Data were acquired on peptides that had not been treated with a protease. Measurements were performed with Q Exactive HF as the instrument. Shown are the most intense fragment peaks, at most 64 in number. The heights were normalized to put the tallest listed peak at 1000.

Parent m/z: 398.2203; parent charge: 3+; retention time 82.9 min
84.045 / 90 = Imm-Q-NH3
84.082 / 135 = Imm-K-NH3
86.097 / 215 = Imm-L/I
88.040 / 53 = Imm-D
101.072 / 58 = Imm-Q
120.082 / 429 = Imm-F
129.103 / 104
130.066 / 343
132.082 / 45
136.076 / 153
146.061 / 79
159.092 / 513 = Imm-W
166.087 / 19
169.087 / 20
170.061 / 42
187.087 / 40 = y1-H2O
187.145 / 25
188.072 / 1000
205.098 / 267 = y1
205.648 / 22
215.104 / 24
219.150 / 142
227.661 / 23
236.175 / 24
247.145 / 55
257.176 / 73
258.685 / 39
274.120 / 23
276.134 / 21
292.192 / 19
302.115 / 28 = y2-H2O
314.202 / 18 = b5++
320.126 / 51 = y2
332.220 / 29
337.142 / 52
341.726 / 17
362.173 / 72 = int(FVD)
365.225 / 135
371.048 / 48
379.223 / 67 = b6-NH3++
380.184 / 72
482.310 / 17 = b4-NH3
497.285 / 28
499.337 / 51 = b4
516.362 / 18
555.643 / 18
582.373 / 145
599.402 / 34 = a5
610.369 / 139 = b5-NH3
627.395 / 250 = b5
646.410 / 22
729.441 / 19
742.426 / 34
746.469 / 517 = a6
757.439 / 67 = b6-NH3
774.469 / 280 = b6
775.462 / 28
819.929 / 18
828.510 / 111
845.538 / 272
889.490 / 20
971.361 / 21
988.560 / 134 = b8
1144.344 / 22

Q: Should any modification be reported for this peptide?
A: Negative.

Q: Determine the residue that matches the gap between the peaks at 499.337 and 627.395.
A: Delta = 128.058; match: glutamine (Q) (residue mass 128.059).

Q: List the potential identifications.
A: KRTIQFVDW
ID confidence: high, 99%